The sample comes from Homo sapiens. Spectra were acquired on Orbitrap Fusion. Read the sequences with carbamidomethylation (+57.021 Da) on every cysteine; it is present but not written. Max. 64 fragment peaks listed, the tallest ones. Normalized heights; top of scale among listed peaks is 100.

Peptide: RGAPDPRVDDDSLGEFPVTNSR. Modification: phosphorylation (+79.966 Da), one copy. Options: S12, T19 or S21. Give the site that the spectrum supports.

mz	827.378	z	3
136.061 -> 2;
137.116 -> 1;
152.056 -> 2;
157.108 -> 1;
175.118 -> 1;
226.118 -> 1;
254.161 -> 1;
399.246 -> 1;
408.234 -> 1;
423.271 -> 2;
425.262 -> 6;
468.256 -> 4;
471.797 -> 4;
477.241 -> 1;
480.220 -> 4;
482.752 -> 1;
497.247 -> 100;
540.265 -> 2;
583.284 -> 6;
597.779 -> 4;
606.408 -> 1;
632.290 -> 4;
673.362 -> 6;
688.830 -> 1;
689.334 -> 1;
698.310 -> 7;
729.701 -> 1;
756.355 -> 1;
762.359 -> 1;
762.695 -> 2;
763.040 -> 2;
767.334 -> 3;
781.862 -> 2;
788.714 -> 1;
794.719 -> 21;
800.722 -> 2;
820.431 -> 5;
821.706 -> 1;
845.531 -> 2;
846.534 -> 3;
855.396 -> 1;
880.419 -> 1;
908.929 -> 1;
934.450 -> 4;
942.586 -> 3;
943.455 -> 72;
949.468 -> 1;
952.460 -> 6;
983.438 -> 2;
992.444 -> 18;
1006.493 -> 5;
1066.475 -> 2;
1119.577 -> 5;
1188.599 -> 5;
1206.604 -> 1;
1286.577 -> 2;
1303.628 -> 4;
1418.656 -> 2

The ions y6 at 673.362, y7 at 820.431 and y9 at 1006.493 fit S12 and not T19. S12, not S21, is consistent with y6 at 673.362, y7 at 820.431 and y9 at 1006.493. Modification site S12, peptide RGAPDPRVDDDS[Phospho]LGEFPVTNSR.

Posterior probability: 99%
What each peak is: 175.12 -> y1 +R, 477.24 -> y4 +TNS, 673.36 -> y6 +PV, 820.43 -> y7 +F, 949.47 -> y8 +E, 1006.49 -> y9 +G, 1119.58 -> y10 +L, 1286.58 -> y11 +S[Phospho], 992.44 -> y17(2+), 497.25 -> b5, 482.75 -> b9(2+), 540.27 -> b10(2+) +D, 597.78 -> b11(2+) +D, 157.11 -> y1-H2O, 1188.60 -> y11-H3PO4, 1303.63 -> y12-H3PO4, 1418.66 -> y13-H3PO4, 943.46 -> y17-H3PO4(2+), 983.44 -> y17-H2O(2+), 480.22 -> b5-NH3, 632.29 -> b12-H3PO4(2+), 688.83 -> b13-H3PO4(2+), 781.86 -> b15-H3PO4(2+), 855.40 -> b16-H3PO4(2+), 794.72 -> parent-H3PO4(3+), 821.71 -> parent-NH3(3+), 226.12 -> internal GAP, 254.16 -> internal PR, 468.26 -> internal DPRV, 583.28 -> internal PRVDD, 698.31 -> internal PRVDDD, 689.33 -> b13-H3PO4(2+) M+1